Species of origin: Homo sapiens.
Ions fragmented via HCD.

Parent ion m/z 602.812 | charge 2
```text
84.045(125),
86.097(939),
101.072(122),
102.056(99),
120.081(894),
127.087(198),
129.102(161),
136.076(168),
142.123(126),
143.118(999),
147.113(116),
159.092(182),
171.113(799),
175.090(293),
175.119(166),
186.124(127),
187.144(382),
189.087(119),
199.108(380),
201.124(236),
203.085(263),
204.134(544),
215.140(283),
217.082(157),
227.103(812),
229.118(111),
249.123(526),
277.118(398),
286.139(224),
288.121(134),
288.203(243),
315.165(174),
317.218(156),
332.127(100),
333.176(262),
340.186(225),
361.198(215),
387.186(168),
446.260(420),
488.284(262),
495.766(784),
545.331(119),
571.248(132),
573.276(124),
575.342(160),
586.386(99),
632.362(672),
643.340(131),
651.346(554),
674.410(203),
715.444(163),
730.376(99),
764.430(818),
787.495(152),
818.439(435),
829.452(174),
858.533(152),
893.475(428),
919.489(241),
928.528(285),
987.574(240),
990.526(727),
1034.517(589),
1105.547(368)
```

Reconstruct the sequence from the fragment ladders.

Given a precursor m/z of 602.812 and a charge of 2+, the neutral mass equals 1203.609 Da.

y series, read from the C-terminus, starting from water plus a proton (19.018):
y1 147.113: +128.095 = K
y2 204.134: +57.021 = G
y3 333.176: +129.042 = E
y4 446.260: +113.084 = L/I
y5 545.331: +99.071 = V
y6 632.362: +87.031 = S
y7 818.439: +186.077 = W
y8 919.489: +101.050 = T
y9 1034.517: +115.028 = D
y10 1105.547: +71.030 = A
Gap between the last y ion and the whole peptide (MH+): 99.07 = V

b ladder as read from the N-terminus, with a proton (1.007) as the base:
b2 171.113: +170.106 = a gap consistent with A + V, or G + L/I
b3 286.139: +115.026 = D
b4 387.186: +101.047 = T

Peptide matched to the spectrum: VADTWSVLEGK, computed mass 1203.614 Da. Note that the steps do not separate L from I.

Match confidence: firm, 99%
Interpreted peaks: a2 143.118, immonium L/I 86.097, b2 171.113, y6 632.362, y9 1034.517, y2 204.134, y7 818.439, y4 446.260, y10 1105.547, y3 333.176, y8 919.489, b3 286.139, immonium W 159.092, y3-H2O 315.165, b4 387.186, y1-H2O 129.102, int. ADT 288.121, y2-H2O 186.124, immonium E-H2O 84.045, y5 545.331, y1 147.113, immonium E 102.056